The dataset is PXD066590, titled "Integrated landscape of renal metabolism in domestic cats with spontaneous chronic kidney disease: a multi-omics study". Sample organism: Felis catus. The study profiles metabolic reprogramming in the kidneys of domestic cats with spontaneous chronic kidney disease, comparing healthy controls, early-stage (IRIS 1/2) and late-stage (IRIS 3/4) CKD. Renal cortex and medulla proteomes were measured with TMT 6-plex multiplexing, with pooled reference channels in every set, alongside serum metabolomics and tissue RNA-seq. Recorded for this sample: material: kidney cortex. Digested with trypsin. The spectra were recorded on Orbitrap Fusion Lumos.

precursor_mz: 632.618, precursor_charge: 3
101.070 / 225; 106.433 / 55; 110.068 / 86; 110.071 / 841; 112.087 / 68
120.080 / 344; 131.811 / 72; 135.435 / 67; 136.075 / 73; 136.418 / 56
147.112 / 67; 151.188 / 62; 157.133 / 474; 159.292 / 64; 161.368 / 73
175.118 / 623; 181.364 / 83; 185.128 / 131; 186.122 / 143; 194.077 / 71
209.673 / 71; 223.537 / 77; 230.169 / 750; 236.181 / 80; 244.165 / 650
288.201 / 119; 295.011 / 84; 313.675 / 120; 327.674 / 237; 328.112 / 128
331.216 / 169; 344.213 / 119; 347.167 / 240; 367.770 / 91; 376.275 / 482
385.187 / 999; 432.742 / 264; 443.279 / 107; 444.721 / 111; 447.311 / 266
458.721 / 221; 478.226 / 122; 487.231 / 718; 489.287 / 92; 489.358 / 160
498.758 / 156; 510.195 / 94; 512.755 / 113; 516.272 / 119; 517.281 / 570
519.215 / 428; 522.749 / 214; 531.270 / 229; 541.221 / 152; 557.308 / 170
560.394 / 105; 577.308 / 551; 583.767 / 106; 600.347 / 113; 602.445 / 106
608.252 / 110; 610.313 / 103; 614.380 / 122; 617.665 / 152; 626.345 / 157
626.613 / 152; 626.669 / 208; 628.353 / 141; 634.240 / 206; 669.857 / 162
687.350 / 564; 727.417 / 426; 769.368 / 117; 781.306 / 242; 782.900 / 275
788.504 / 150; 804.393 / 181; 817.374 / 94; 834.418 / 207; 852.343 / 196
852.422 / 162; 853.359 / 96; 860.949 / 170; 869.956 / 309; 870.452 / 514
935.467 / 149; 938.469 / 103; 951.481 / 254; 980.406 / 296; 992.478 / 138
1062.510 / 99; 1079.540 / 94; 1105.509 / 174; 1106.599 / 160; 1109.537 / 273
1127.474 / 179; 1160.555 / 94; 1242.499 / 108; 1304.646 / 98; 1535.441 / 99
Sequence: (+229.16)-TGEHDFGAAFDGDGDR
Reliability: confident, 99%
Mods: a TMT 6/10/11-plex tag on the N-terminus
Calculated monoisotopic mass: 1894.8285 Da
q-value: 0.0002
Protein match: Phosphoglucomutase 1 (PGM1, A0ABI7YEA0)
Organism: Felis catus
Neutral mass: 1894.832 Da
Residues the ladder does not order: G2-E3, G12-D13, G14-D15
Peak labels: 175.118 -> y1+ +R | 347.167 -> y3+ +GD | 519.215 -> y5+ +GD | 634.240 -> y6+ +D | 781.306 -> y7+ +F | 852.343 -> y8+ +A | 980.406 -> y10+ +GA | 1127.474 -> y11+ +F | 1242.499 -> y12+ +D | 331.216 -> b1+ +(+229.16)-T | 517.281 -> b3+ +GE | 327.674 -> b4++ +H | 769.368 -> b5+ +D | 385.187 -> b5++ | 458.721 -> b6++ +F | 487.231 -> b7++ +G | 522.749 -> b8++ +A | 478.226 -> b7-H2O++ | 489.287 -> a3+ | 626.613 -> prec-H2O+++ | 110.071 -> immonium H | 112.087 -> immonium R-NH3 | 120.080 -> immonium F | 230.169 -> cleaved tag